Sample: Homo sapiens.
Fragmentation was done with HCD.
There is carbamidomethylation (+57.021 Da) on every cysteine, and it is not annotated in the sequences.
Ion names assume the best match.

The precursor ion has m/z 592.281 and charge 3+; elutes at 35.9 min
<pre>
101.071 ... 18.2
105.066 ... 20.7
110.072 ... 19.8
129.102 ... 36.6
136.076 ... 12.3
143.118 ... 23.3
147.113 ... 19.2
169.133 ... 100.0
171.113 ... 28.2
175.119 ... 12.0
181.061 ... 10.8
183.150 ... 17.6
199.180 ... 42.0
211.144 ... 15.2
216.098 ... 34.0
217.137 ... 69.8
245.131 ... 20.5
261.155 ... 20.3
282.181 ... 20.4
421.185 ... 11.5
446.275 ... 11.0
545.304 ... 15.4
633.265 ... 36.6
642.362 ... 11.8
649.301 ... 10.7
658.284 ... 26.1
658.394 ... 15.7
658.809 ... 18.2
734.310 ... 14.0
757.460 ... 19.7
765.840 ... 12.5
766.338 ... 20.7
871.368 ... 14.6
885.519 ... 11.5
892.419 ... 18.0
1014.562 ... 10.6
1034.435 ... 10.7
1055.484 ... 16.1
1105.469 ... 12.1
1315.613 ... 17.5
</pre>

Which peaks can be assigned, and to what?
101.071 [imm Q], 110.072 [imm H], 129.102 [y1-H2O], 136.076 [imm Y], 147.113 [y1], 217.137 [a2], 245.131 [b2], 261.155 [y2], 282.181 [PLA internal], 421.185 [y3], 633.265 [y5], 649.301 [y11-H2O 2+], 734.310 [y6], 871.368 [y7], 1034.435 [y8], 1105.469 [y9], 1315.613 [y11]

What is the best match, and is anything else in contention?
LMSQPLAYHTPDCNK - confident, 99%

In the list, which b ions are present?
b2.

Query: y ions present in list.
y1, y2, y3, y5, y6, y7, y8, y9 and y11.

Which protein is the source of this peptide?
Betaine--homocysteine S-methyltransferase 1 (BHMT, Q93088), residues 244 to 258.